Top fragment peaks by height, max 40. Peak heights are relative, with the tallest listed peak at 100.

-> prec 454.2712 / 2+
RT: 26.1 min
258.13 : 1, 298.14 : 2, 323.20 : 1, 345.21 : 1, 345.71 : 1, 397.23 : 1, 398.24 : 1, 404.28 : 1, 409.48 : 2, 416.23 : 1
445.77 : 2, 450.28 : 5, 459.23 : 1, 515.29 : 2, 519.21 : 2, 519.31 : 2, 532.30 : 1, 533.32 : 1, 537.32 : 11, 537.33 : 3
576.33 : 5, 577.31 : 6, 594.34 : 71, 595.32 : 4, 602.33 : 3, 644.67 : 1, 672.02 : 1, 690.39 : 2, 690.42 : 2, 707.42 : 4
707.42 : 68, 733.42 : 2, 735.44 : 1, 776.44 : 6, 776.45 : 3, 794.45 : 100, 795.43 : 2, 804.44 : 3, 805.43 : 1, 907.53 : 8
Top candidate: ISLGSKFR
Probability correct: 99%
Formula: C41H70N12O11
Matched intensity: 85%
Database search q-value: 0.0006
Observed mass: 906.528 Da
Order taken from the database: K6-F7
Annotated peaks:
258.13 : 1 unknown, 298.14 : 2 unknown, 323.20 : 1 unknown, 345.21 : 1 y6-H2O²⁺, 345.71 : 1 unknown, 397.23 : 1 unknown, 398.24 : 1 unknown, 404.28 : 1 unknown, 409.48 : 2 unknown, 416.23 : 1 unknown
445.77 : 2 unknown, 450.28 : 5 y3, 459.23 : 1 unknown, 515.29 : 2 unknown, 519.21 : 2 unknown, 519.31 : 2 y4-H2O, 532.30 : 1 unknown, 533.32 : 1 unknown, 537.32 : 11 y4, 537.33 : 3 unknown
576.33 : 5 y5-H2O, 577.31 : 6 y5-NH3, 594.34 : 71 y5, 595.32 : 4 unknown, 602.33 : 3 unknown, 644.67 : 1 unknown, 672.02 : 1 unknown, 690.39 : 2 y6-NH3, 690.42 : 2 unknown, 707.42 : 4 unknown
707.42 : 68 y6, 733.42 : 2 b7, 735.44 : 1 unknown, 776.44 : 6 y7-H2O, 776.45 : 3 unknown, 794.45 : 100 y7, 795.43 : 2 unknown, 804.44 : 3 unknown, 805.43 : 1 unknown, 907.53 : 8 p

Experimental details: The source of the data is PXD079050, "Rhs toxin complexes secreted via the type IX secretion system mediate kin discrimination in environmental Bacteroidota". Source species: Chryseobacterium nematophagum. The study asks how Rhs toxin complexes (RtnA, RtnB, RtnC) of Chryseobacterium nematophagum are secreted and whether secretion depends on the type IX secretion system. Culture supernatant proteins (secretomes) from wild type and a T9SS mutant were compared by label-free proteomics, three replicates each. Experimental condition: material: culture supernatant (secreted proteins); genotype: wild type; time: overnight culture; extract: TCA precipitation. The sample was digested using trypsin. Source instrument: timsTOF HT.